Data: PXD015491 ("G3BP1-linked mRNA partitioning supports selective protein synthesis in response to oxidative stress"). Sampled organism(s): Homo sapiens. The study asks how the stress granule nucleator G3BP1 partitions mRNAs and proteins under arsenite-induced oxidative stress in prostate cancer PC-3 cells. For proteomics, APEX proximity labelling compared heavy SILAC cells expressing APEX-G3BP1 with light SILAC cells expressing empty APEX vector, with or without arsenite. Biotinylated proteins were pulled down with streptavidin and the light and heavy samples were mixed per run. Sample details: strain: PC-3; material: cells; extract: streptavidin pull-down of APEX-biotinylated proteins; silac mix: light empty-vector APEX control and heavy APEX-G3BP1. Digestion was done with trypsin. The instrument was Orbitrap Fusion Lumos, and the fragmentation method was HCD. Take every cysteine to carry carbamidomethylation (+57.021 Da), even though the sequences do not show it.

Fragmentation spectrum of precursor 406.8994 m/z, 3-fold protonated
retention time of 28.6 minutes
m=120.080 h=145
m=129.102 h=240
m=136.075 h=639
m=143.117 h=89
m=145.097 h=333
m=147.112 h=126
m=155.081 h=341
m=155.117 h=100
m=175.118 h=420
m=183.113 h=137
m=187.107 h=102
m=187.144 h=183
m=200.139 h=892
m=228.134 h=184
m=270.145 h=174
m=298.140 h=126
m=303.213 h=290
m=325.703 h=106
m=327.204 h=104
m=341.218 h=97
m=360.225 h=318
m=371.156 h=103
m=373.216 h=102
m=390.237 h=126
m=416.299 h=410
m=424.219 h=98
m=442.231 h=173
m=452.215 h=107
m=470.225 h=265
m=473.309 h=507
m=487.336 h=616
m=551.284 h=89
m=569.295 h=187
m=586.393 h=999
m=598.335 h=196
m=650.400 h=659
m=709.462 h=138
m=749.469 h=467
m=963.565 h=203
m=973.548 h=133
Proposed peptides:
#1 DFEQLVAKLR (0.90)
PTMs: none | Theoretical neutral mass: 1217.6768 Da | Precursor error: -0.4 ppm | Explained intensity: 33% | Backbone bonds with an ion: 4 of 9 | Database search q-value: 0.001 | From protein: TBC1 domain family member 8B (TBC1D8B, Q0IIM8) | Protein positions: 376-385 | Organism: Homo sapiens | Observed mass: 1217.676 Da
Annotation:
m=120.080 h=145 immonium F
m=129.102 h=240 none
m=136.075 h=639 none
m=143.117 h=89 none
m=145.097 h=333 none
m=147.112 h=126 none
m=155.081 h=341 none
m=155.117 h=100 none
m=175.118 h=420 y1
m=183.113 h=137 none
m=187.107 h=102 none
m=187.144 h=183 none
m=200.139 h=892 y3-NH3²⁺
m=228.134 h=184 none
m=270.145 h=174 none
m=298.140 h=126 none
m=303.213 h=290 none
m=325.703 h=106 none
m=327.204 h=104 none
m=341.218 h=97 int QLV
m=360.225 h=318 none
m=371.156 h=103 none
m=373.216 h=102 none
m=390.237 h=126 none
m=416.299 h=410 y3
m=424.219 h=98 none
m=442.231 h=173 none
m=452.215 h=107 none
m=470.225 h=265 none
m=473.309 h=507 none
m=487.336 h=616 y4
m=551.284 h=89 none
m=569.295 h=187 none
m=586.393 h=999 y5
m=598.335 h=196 none
m=650.400 h=659 none
m=709.462 h=138 none
m=749.469 h=467 none
m=963.565 h=203 none
m=973.548 h=133 none